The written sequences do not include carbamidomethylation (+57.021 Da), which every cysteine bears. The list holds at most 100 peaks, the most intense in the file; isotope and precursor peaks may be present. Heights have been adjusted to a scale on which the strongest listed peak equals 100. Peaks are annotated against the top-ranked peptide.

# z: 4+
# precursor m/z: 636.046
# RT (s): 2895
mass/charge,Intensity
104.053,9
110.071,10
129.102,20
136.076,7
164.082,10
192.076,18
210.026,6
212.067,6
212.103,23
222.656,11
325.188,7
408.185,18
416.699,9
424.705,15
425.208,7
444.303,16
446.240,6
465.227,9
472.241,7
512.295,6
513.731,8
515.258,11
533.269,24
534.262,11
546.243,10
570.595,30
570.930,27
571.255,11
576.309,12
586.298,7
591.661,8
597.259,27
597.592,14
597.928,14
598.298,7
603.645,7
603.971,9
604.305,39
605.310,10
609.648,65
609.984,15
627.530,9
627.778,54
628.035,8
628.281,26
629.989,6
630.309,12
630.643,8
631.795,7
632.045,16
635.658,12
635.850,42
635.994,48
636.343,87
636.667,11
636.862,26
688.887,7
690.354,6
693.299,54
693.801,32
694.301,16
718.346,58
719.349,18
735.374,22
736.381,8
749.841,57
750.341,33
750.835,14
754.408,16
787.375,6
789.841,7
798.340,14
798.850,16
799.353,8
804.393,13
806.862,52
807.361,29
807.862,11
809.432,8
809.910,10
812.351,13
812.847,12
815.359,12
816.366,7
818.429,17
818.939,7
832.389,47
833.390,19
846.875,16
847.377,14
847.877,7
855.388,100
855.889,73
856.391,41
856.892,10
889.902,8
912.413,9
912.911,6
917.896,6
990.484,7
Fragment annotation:
  104.05 imm M
  136.08 imm Y
  212.10 int(NP)
  222.66 y3(2+)
  325.19 int(PNL)
  408.19 b8-NH3(2+)
  416.70 b8(2+)
  424.71 y6(2+)
  425.21 y6(2+) 13C
  444.30 y3
  465.23 b9(2+)
  513.73 b10-NH3(2+)
  515.26 b5-H2O
  533.27 b5
  546.24 y8(2+)
  570.60 y13(3+)
  570.93 y13(3+) 13C
  576.31 a6
  586.30 b6-H2O
  604.31 b6
  605.31 b6 13C
  627.78 y9(2+)
  628.28 y9(2+) 13C
  690.35 a7
  693.30 y10(2+)
  693.80 y10(2+) 13C
  694.30 y10(2+) 13C2
  718.35 b7
  719.35 b7 13C
  749.84 y11(2+)
  750.34 y11(2+) 13C
  804.39 a8
  806.86 y12(2+)
  807.36 y12(2+) 13C
  807.86 y12(2+) 13C2
  815.36 b8-NH3
  816.37 b8-NH3 13C
  832.39 b8
  833.39 b8 13C
  846.88 y13-NH3(2+)
  847.38 y13-NH3(2+) 13C
  847.88 y13-NH3(2+) 13C2
  855.39 y13(2+)
  855.89 y13(2+) 13C
  856.39 y13(2+) 13C2
  856.89 y13(2+) 13C3
  912.41 y14(2+)
  912.91 y14(2+) 13C
Proposed peptide: RTTSSANNPNLMYQDECDRRL (99%)
PTMs: only the fixed ones | Elemental formula: C101H165N35O38S2 | Theoretical neutral mass: 2540.1496 Da | Intensity explained: 59% | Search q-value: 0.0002 | From protein: Probable ATP-dependent RNA helicase DDX17 (DDX17, Q92841) | Protein's organism: Homo sapiens | Order taken from the database: R1-S5, Q14-D15, E16-D18, R19-L21

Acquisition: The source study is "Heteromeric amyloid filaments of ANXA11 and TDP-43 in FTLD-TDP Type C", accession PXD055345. Derived from Homo sapiens. Experimental condition: material: prefrontal cortex, sarkosyl-insoluble filament extract; clinical group: FTLD-TDP type C; extract: sarkosyl-insoluble, chymotrypsin digest; fraction: 4. Digest: chymotrypsin. The spectra come from Q Exactive Plus, and fragmentation was by HCD.